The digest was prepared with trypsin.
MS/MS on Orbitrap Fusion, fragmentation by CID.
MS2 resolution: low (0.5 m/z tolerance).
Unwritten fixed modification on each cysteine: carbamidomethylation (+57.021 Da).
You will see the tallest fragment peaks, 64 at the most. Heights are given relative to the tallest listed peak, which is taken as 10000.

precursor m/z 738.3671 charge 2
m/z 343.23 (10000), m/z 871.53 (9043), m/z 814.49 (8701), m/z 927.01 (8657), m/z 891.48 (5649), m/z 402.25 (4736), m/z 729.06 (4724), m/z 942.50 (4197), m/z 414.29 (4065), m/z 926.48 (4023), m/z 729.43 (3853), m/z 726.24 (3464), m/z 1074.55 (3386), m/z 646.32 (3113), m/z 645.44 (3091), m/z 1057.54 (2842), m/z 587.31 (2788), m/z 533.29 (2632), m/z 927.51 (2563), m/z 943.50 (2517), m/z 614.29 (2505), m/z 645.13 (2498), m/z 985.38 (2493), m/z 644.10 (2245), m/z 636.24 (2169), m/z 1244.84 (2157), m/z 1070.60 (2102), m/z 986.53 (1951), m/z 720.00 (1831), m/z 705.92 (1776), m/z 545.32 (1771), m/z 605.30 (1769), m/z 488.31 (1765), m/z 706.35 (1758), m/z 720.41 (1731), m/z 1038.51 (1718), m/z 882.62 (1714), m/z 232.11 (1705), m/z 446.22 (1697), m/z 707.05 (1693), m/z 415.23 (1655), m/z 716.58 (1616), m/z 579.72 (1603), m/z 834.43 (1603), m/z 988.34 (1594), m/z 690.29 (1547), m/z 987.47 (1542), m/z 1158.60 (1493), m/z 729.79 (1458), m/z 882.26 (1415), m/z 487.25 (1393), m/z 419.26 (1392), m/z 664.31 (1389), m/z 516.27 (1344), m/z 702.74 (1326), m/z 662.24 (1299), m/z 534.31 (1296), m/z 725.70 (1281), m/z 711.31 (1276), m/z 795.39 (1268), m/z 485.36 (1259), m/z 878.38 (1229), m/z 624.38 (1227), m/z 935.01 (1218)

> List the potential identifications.
SVMTDAGPALMGIGR
Certainty: near certain, 99%
Other contenders: -

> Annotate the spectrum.
mz,ion
871.53,y9
814.49,y8
402.25,y4
729.06,parent-H2O++
942.50,y10
1074.55,b11
646.32,y6
645.44,y13++
1057.54,y11
587.31,b6-H2O
533.29,y5
605.30,b6
232.11,y2
1158.60,y12
419.26,b4
516.27,y5-NH3 or b5-H2O
662.24,b7

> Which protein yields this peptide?
Plastid division protein FtsZ (AB1Y20_001386, A0AB34KD90), residues 271 to 285.